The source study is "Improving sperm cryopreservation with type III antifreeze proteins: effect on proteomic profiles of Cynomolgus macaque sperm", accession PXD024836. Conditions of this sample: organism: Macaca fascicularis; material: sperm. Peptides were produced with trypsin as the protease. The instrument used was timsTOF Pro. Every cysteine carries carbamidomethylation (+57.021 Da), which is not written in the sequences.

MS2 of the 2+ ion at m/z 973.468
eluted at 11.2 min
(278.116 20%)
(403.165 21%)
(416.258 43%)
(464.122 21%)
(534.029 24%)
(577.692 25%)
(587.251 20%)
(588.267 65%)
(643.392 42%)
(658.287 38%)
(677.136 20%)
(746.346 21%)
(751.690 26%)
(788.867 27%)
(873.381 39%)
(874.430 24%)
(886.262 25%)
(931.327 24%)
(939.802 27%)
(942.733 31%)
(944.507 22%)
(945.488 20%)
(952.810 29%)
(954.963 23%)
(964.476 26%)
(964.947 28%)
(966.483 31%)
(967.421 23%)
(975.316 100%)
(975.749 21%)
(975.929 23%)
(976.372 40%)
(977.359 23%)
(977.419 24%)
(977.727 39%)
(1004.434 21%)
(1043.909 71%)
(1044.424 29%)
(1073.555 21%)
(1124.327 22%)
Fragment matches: 416.258 y(3) | 587.251 b(5) | 643.392 y(5) | 658.287 b(6) | 873.381 b(8) | 944.507 y(8) | 964.476 prec-H2O++ | 964.947 prec-NH3++ | 1073.555 y(9)
Candidate peptides:
1. AEKEEAQSETEAQVLQR, 90%
Elemental formula: C79H132N24O33 | Explained intensity: 23% | Backbone bonds with an ion: 6 of 16 | Residues the ladder does not order: A1-E5, Q7-S8, T10-A12, Q13-V14, L15-R17